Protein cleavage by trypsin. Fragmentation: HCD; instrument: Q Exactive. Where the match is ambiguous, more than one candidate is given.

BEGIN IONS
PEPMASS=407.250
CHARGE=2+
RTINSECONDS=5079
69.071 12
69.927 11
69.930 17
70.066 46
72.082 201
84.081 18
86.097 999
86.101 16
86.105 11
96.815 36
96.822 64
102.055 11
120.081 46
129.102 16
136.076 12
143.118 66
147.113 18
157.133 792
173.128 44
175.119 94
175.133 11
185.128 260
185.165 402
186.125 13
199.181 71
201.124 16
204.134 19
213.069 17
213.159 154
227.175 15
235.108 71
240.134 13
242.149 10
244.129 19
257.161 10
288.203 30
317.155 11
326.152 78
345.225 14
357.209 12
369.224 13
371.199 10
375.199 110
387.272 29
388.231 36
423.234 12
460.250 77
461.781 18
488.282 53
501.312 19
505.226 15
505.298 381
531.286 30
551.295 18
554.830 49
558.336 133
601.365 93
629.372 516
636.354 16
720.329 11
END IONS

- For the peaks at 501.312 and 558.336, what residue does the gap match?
  Measured gap 57.024 versus residue mass 57.021: a match to glycine (G).

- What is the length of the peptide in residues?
  The peptide is 8 residues long.

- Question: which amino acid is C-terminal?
  Arginine (R)

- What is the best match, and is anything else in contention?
  #1 AIAGLNVR (confidence 0.95)

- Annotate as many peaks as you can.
  72.082 (Imm-V) | 86.097 (Imm-L/I) | 157.133 (a2) | 175.119 (y1) | 185.128 (b2) | 242.149 (IAG internal) | 257.161 (y2-NH3) | 371.199 (y3-NH3) | 388.231 (y3) | 501.312 (y4) | 558.336 (y5) | 629.372 (y6)

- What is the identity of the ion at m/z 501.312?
  m/z 501.312 is identified as y4, representing the last 4 residues (LNVR), charge 1+.